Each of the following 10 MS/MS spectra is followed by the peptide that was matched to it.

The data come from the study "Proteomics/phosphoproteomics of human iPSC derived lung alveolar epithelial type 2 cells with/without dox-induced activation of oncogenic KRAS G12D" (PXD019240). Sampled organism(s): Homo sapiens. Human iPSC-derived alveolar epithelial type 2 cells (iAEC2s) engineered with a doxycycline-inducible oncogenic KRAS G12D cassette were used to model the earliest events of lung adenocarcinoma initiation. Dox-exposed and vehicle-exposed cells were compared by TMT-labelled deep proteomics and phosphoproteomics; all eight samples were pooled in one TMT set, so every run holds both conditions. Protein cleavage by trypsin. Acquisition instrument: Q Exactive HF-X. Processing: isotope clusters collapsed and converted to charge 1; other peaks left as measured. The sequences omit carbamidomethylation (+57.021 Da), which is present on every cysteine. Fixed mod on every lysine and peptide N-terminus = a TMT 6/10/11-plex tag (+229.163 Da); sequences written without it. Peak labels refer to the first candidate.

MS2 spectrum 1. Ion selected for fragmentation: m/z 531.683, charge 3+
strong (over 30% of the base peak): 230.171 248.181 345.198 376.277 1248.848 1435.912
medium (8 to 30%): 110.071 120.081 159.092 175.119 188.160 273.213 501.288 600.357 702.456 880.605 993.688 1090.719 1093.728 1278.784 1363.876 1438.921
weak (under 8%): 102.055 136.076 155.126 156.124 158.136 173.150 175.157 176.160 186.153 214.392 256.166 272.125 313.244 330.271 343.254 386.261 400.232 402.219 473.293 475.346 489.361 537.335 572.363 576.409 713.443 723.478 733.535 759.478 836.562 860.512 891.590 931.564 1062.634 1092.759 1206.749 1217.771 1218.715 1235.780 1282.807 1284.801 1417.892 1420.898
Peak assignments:
ion	m/z
y(1)	376.277
y(2)	733.535
y(3)	880.605
y(4)	993.688
y(5)	1092.759
y(7)	1248.848
b(1)	345.198
b(2)	402.219
b(3)	501.288
b(4)	600.357
b(5)	713.443
b(6)	860.512
b(7)	1217.771
a(3)	473.293
a(4)	572.363
internal GVV	256.166
immonium F	120.081
intact tag	230.171
Candidates, best first:
1) DGVVLFKK (confidence 99%)
Calculated mass: 1592.0270 Da; Matched intensity: 47%; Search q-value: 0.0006; Stretches of unproven order: none

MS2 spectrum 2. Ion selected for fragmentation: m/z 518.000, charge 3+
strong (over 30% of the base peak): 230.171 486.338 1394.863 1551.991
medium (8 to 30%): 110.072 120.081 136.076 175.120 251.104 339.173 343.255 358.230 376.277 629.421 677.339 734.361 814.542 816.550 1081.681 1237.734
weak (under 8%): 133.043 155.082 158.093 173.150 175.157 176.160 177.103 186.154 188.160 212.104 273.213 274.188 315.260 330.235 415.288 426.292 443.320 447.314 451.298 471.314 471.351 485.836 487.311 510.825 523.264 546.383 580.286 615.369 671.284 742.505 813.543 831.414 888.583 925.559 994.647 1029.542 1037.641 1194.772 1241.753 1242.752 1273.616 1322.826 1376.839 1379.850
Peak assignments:
ion	m/z
y(1)	376.277
y(5)	994.647
y(6)	1081.681
y(7)	1194.772
b(1)	358.230
b(2)	471.314
b(4)	615.369
a(1)	330.235
a(2)	443.320
parent	1551.991
immonium F	120.081
intact tag	230.171
Candidates, best first:
1) QISGFGKK (confidence 90%)
Calculated mass: 1550.9753 Da; Matched intensity: 31%; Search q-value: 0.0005; Stretches of unproven order: F5-K7

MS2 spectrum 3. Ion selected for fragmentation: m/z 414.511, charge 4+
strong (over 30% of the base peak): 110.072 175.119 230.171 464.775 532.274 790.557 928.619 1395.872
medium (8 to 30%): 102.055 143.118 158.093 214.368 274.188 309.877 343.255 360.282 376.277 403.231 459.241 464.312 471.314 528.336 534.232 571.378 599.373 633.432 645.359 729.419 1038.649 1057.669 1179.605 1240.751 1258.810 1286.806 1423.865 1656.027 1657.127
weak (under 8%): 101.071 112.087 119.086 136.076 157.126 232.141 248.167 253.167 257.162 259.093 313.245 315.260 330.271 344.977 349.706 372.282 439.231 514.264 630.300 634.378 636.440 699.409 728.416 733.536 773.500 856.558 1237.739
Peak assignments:
ion	m/z
y(1)	376.277
y(2)	733.536
y(3)	790.557
y(4)^2	464.312
y(4)^3	309.877
b(1)	343.255
b(2)	471.314
b(3)	528.336
b(4)	599.373
b(5)	728.416
y(5)-H2O	1038.649
a(1)	315.260
a(4)	571.378
immonium Q	101.071
immonium E	102.055
immonium H	110.072
intact tag	230.171
Candidates, best first:
1) LQGAEHGKK (confidence 99%)
Calculated mass: 1654.0135 Da; Matched intensity: 42%; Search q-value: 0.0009; Stretches of unproven order: none

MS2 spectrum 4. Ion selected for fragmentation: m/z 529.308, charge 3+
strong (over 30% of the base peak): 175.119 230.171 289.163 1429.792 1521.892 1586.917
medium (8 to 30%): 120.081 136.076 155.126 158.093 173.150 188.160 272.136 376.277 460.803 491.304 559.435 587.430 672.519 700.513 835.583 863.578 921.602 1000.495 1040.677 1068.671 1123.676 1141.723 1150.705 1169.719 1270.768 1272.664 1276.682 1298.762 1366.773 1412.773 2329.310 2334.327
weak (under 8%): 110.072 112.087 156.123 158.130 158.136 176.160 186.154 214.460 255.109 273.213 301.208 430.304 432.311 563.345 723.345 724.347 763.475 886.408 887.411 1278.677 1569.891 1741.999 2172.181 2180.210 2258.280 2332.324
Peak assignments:
ion	m/z
y(1)	175.119
y(2)	289.163
y(6)	723.345
y(7)	886.408
b(1)	587.430
b(2)	700.513
b(3)	863.578
b(4)^2	460.803
y(1)-NH3	158.093
y(2)-NH3	272.136
b(6)-H2O	1150.705
a(1)	559.435
a(2)	672.519
a(3)	835.583
immonium R-NH3	112.087
immonium F	120.081
immonium Y	136.076
intact tag	230.171
Candidates, best first:
1) KLYGFTENR (confidence 99%)
Calculated mass: 1584.9030 Da; Matched intensity: 36%; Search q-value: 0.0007; Stretches of unproven order: F5-E7

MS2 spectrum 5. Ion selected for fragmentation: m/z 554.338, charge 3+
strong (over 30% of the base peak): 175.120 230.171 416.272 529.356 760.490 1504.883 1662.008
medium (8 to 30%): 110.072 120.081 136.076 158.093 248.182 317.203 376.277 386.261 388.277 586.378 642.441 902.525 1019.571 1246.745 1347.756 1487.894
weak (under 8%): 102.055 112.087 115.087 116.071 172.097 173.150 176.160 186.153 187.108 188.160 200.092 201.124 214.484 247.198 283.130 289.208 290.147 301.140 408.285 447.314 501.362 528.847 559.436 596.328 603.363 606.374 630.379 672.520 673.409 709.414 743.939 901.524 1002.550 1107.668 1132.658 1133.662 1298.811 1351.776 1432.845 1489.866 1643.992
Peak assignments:
ion	m/z
y(1)	175.120
b(5)^2	528.847
b(7)	1298.811
b(9)^2	743.939
y(1)-NH3	158.093
a(1)	559.436
a(2)	672.520
immonium E	102.055
immonium R-NH3	112.087
intact tag	230.171
Candidates, best first:
1) KLNLELESTR (confidence 90%)
Calculated mass: 1659.9925 Da; Matched intensity: 20%; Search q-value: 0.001; Stretches of unproven order: K1-E5, L6-E7, S8-T9

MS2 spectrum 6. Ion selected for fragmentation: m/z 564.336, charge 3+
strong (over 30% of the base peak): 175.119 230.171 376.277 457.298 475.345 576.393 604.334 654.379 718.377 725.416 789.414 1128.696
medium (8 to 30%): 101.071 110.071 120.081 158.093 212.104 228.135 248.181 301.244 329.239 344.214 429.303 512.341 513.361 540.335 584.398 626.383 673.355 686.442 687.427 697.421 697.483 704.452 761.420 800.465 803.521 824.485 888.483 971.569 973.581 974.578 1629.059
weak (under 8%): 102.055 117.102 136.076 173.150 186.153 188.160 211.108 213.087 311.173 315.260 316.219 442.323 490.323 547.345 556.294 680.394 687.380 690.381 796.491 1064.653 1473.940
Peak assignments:
ion	m/z
y(1)	376.277
y(2)	475.345
y(3)	576.393
y(4)	704.452
y(5)	803.521
b(1)	344.214
b(2)	457.298
b(3)	604.334
b(4)	718.377
b(5)	789.414
b(6)	888.483
y(4)-H2O	686.442
y(4)-NH3	687.427
b(3)-CH4SO	540.335
b(4)-CH4SO	654.379
b(5)-CH4SO	725.416
b(6)-CH4SO	824.485
a(1)	316.219
a(2)	429.303
a(4)	690.381
a(5)	761.420
internal VQ	228.135
immonium Q	101.071
intact tag	230.171
Candidates, best first:
1) NLM[+15.9949]NAVVQTVK (confidence 99%)
Calculated mass: 1689.9853 Da; Matched intensity: 67%; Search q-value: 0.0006; Stretches of unproven order: none

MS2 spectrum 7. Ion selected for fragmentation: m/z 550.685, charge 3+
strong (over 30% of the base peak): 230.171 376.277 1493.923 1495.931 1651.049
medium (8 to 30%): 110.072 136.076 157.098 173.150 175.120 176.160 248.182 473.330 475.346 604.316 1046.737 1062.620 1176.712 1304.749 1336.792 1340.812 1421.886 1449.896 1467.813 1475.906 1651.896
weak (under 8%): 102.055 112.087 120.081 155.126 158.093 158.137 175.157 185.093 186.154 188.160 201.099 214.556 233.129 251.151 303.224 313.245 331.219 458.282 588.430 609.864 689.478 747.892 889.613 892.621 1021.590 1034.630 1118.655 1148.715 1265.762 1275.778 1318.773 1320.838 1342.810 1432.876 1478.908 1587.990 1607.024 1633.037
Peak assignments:
ion	m/z
y(1)	376.277
y(2)	475.346
y(3)	588.430
y(4)	689.478
y(5)	1046.737
b(1)	331.219
b(4)	604.316
b(6)	1062.620
a(1)	303.224
a(6)	1034.630
intact tag	230.171
Candidates, best first:
1) TGTDKTLVK (confidence 90%)
Calculated mass: 1649.0332 Da; Matched intensity: 27%; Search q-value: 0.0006; Stretches of unproven order: G2-D4

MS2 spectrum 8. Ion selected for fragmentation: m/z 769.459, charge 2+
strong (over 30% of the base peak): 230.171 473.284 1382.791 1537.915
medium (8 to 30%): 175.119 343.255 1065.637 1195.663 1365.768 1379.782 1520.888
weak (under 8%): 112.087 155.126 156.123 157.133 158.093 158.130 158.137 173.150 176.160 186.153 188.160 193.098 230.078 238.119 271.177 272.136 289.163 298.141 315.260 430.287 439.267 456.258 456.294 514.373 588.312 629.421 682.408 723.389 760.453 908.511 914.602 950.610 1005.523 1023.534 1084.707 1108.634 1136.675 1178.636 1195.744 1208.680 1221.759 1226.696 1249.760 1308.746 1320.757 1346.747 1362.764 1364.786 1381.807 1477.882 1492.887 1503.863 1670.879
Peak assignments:
ion	m/z
y(1)	175.119
y(2)	289.163
y(4)	473.284
y(5)	588.312
y(7)	1108.634
y(8)	1195.663
b(1)	343.255
b(2)	430.287
b(4)	950.610
b(5)	1065.637
b(6)	1136.675
b(7)	1249.760
b(8)^2	682.408
y(1)-NH3	158.093
y(2)-NH3	272.136
y(4)-NH3	456.258
y(8)-NH3	1178.636
a(1)	315.260
a(7)	1221.759
parent-H2O^2	760.453
parent	1537.915
internal SYKD	723.389
immonium R-NH3	112.087
intact tag	230.171
Candidates, best first:
1) ISYKDAINR (confidence 99%)
Calculated mass: 1536.9030 Da; Matched intensity: 60%; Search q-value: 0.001; Stretches of unproven order: Y3-K4

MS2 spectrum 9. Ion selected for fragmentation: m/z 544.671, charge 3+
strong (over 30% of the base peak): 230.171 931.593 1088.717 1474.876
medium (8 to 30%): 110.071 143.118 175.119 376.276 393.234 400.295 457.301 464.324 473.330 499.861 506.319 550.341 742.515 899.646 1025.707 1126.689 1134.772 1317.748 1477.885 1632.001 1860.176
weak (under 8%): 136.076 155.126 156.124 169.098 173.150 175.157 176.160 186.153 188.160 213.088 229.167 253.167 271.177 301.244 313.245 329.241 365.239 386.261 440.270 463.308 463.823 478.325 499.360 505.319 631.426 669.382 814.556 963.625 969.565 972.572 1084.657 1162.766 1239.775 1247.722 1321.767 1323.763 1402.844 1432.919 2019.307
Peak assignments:
ion	m/z
y(1)	376.276
y(2)	505.319
y(2)^2	253.167
y(4)	963.625
y(5)	1126.689
y(6)	1239.775
b(1)	393.234
b(2)	506.319
b(3)	669.382
a(1)	365.239
a(2)	478.325
parent	1632.001
immonium Y	136.076
intact tag	230.171
Candidates, best first:
1) YLYTKEK (confidence 90%)
Calculated mass: 1630.9903 Da; Matched intensity: 31%; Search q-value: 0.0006; Stretches of unproven order: T4-K5

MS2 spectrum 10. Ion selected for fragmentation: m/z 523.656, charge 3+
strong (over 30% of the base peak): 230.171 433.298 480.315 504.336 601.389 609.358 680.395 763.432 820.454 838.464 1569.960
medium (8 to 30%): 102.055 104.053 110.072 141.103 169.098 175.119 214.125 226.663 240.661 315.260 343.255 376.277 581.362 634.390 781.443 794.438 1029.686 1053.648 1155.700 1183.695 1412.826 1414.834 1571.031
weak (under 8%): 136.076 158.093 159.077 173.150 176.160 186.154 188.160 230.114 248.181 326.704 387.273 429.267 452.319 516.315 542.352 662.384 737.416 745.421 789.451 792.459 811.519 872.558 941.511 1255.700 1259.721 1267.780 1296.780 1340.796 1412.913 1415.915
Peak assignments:
ion	m/z
y(1)	175.119
y(3)	387.273
y(4)	516.315
b(3)	811.519
b(5)	1053.648
y(1)-NH3	158.093
immonium E	102.055
immonium H	110.072
intact tag	230.171
Candidates, best first:
1) HKSIEEIVR (confidence 90%)
Calculated mass: 1567.9452 Da; Matched intensity: 13%; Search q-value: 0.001; Stretches of unproven order: H1-S3, I4-E5, I7-V8